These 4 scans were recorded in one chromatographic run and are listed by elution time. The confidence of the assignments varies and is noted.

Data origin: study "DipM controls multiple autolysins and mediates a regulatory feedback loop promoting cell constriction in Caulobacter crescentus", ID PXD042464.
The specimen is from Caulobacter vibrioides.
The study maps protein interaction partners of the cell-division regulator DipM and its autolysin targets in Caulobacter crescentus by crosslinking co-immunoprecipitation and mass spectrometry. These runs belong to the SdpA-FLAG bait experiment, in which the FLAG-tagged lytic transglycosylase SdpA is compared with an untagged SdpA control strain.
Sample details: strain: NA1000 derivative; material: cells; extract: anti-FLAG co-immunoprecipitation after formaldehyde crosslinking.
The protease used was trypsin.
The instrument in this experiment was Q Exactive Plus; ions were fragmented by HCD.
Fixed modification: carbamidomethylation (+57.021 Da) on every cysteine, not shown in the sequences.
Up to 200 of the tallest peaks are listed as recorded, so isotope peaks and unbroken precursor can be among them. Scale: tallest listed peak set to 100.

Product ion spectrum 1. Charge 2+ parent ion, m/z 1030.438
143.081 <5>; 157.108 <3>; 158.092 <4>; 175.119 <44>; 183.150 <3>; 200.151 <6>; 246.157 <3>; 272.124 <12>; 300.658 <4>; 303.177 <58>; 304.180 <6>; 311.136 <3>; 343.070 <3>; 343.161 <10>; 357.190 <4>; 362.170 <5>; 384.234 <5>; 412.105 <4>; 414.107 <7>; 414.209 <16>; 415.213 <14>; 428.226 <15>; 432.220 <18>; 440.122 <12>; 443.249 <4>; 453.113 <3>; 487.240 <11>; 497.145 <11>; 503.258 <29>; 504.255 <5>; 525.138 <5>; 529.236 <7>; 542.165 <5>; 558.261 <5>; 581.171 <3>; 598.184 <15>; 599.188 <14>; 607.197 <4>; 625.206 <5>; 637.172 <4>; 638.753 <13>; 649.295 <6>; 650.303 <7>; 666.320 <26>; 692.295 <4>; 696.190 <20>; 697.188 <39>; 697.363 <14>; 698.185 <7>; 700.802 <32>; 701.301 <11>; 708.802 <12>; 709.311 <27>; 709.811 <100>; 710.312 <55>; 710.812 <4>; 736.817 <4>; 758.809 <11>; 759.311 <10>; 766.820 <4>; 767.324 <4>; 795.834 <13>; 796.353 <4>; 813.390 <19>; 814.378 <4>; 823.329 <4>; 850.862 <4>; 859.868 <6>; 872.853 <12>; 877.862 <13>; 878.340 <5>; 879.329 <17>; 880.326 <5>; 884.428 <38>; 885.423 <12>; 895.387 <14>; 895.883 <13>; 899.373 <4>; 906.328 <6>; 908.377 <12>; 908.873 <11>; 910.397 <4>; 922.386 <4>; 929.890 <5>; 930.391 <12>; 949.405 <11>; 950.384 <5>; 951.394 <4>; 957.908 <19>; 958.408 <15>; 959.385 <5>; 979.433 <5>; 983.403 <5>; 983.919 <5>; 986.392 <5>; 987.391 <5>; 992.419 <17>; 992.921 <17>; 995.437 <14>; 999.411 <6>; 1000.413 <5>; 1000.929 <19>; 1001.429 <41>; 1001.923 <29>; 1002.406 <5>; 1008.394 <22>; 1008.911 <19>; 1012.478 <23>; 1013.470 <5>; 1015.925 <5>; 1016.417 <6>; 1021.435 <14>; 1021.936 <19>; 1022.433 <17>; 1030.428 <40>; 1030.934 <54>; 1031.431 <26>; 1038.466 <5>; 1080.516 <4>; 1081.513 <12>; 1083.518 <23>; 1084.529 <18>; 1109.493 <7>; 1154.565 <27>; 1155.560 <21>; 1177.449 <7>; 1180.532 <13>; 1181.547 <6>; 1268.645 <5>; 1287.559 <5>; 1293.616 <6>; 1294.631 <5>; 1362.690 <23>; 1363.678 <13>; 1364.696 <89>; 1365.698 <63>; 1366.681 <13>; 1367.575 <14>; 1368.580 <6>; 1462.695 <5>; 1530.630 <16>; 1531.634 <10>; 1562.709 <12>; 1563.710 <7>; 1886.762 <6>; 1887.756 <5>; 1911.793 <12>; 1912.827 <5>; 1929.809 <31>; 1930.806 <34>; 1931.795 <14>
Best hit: AAEAQGDPIAAQAFYAEGAR and an iron(III) ion in place of three protons (+52.911 Da), position not fixed by the fragments
Match probability: 0.90
Species: Caulobacter vibrioides
Fragment assignments: 1364.696 y13; 1365.698 y13+i; 303.177 y3; 175.119 y1; 884.428 y8; 503.258 y5; 1154.565 y11; 666.320 y6; 1012.478 y9; 1083.518 y10; 1155.560 y11+i; 813.390 y7; 1021.936 p-NH3(2+); 432.220 y4; 1084.529 y10+i; 1022.433 p-NH3(2+)+i; 414.209 y4-H2O; 1021.435 p-H2O(2+); 272.124 b3; 343.161 b4; 304.180 y3+i; 649.295 y6-NH3; 143.081 b2; 950.384 y18-H2O(2+); 767.324 y14(2+)+i; 796.353 y7-NH3; 158.092 y1-NH3; 766.820 y14(2+); 157.108 y1-H2O; 246.157 y2

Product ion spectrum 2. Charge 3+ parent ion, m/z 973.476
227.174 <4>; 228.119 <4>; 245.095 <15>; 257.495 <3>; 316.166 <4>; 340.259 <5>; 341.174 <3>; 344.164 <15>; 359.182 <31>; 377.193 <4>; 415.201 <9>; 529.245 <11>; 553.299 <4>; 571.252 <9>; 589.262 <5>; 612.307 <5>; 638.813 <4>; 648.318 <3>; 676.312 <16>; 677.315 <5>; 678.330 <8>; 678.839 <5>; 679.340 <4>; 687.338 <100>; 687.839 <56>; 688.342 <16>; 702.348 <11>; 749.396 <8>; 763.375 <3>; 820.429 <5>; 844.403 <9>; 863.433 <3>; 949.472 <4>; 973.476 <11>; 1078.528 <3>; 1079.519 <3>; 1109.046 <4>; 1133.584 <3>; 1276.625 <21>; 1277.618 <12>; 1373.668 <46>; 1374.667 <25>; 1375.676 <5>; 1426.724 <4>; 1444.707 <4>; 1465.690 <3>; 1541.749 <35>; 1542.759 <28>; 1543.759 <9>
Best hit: GMDTLALPM(ox)VANFPAPPTEEASTAIW(ox)R
Match probability: 0.35
Fragment assignments: 687.338 y12(2+); 687.839 y12(2+)+i; 1373.668 y12; 1541.749 y14; 359.182 y2-H2O; 1542.759 y14+i; 1374.667 y12+i; 1276.625 y11; 688.342 y12(2+)+2i; 676.312 PM(ox)VANF internal; 245.095 PM(ox) internal; 344.164 PM(ox)V internal; 1277.618 y11+i; 973.476 p(3+); 529.245 PM(ox)VAN internal; 702.348 b7; 1543.759 y14+2i; 415.201 PM(ox)VA internal; 571.252 b6-H2O; 749.396 y6; 678.330 y12-H2O(2+); 820.429 y7; 677.315 PM(ox)VANF internal+i; 1375.676 y12+2i; 589.262 b6; 949.472 y8; 1109.046 y20(2+); 377.193 y2; 1444.707 y13; 638.813 y11(2+); 316.166 IW(ox) internal; 1078.528 y9

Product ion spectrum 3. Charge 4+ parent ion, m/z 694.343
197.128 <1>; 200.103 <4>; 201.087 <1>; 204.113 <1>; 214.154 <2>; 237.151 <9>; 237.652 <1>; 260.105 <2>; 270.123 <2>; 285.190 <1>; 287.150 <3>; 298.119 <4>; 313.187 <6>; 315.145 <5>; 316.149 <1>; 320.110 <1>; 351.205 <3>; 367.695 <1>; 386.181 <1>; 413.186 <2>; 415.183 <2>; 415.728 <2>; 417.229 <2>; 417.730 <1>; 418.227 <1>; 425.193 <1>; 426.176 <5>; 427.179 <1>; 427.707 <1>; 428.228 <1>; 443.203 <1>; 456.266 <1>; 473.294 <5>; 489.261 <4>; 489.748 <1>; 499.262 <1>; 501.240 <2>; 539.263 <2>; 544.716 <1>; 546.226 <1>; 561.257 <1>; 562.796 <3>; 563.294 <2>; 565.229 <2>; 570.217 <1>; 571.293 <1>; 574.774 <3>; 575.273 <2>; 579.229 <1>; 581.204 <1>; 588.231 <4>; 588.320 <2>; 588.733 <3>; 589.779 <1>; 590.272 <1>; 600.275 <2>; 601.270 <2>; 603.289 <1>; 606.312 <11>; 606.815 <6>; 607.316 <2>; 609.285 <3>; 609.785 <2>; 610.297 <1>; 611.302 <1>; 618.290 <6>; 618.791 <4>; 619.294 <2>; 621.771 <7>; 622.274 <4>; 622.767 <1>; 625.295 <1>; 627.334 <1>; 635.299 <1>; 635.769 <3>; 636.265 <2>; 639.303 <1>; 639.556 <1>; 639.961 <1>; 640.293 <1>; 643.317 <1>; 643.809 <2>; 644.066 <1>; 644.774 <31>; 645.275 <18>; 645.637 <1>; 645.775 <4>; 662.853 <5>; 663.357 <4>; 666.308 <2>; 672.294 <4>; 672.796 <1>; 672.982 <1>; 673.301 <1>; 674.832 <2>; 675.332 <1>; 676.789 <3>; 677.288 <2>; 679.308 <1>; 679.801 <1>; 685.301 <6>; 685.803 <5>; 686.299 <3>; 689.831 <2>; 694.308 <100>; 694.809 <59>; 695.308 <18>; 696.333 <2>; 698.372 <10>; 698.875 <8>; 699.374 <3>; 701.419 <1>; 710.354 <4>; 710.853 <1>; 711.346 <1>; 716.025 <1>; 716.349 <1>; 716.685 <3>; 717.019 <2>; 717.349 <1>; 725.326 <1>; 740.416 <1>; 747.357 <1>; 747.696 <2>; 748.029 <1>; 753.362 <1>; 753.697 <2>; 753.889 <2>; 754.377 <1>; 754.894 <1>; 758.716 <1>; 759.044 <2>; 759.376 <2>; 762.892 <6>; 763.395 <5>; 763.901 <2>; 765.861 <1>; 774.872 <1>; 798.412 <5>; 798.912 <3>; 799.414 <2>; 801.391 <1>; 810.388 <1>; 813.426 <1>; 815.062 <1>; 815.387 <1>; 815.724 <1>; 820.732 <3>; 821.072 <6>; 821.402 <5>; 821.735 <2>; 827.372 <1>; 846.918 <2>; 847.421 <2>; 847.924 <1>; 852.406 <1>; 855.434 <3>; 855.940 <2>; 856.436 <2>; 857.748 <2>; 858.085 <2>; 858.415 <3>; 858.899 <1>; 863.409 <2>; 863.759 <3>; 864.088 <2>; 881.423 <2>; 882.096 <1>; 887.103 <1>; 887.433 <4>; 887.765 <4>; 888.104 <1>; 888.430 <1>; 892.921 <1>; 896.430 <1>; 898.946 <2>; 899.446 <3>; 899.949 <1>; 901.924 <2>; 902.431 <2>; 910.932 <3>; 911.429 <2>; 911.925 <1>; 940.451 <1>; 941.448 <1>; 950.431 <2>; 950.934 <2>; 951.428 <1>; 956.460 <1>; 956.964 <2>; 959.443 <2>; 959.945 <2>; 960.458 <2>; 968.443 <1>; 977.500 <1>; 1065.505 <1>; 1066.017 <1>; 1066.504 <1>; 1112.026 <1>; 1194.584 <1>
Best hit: IAQWQLVDSNAEALSFFELDAARR with an aluminium ion in place of three protons (+23.958 Da); the site is not settled
Match probability: 0.90
Species: Caulobacter vibrioides
Fragment assignments: 606.312 y10(2+); 698.372 y12(2+); 237.151 y4(2+); 698.875 y12(2+)+i; 762.892 y13(2+); 606.815 y10(2+)+i; 313.187 b3; 798.412 y14(2+); 662.853 y11(2+); 763.395 y13(2+)+i; 473.294 y4; 489.261 y8(2+); 663.357 y11(2+)+i; 855.434 y15(2+); 699.374 y12(2+)+2i; 562.796 y9(2+); 716.685 y19(3+); 351.205 y6(2+); 798.912 y14(2+)+i; 899.446 y16(2+)+i; 763.901 y13(2+)+2i; 563.294 y9(2+)+i; 959.443 y17-H2O(2+); 607.316 y10(2+)+2i; 898.946 y16(2+); 846.918 y15-NH3(2+); 588.320 y5; 855.940 y15(2+)+i; 799.414 y14(2+)+2i; 847.421 y15-NH3(2+)+i; 960.458 b8-H2O; 717.019 y19(3+)+i; 856.436 y15(2+)+2i; 753.889 y13-H2O(2+); 959.945 y17-H2O(2+)+i; 415.728 y7(2+); 740.416 b6; 428.228 WQL internal; 571.293 y5-NH3; 237.652 y4(2+)+i; 456.266 y4-NH3; 899.949 y16(2+)+2i; 610.297 b5-NH3; 813.426 y7-NH3; 443.203 QWQ internal; 847.924 y15-NH3(2+)+2i; 1194.584 y10-NH3; 754.377 y13-NH3(2+); 499.262 b4; 611.302 b5-NH3+i; 717.349 y19(3+)+2i; 386.181 AQW internal; 285.190 a3; 968.443 y17(2+)

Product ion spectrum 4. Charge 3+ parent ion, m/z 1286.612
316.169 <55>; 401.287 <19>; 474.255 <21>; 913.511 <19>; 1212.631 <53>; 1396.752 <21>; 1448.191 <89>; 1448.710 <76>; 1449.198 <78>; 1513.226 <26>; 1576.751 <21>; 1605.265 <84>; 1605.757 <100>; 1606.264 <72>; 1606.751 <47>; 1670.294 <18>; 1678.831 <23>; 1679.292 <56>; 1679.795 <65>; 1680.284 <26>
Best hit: MIAWFGGAEPVTAEGAMALASAYQAIGQNPQATDLIR plus a calcium ion in place of two protons (+37.947 Da), site not determined
Match probability: 0.40
Fragment assignments: 1605.757 y32(2+)+i; 1448.191 y28(2+); 1605.265 y32(2+); 1606.264 y32(2+)+2i; 316.169 b3; 1212.631 y11; 1396.752 y13; 1576.751 y31(2+); 401.287 y3; 913.511 y8; 1670.294 y33-NH3(2+)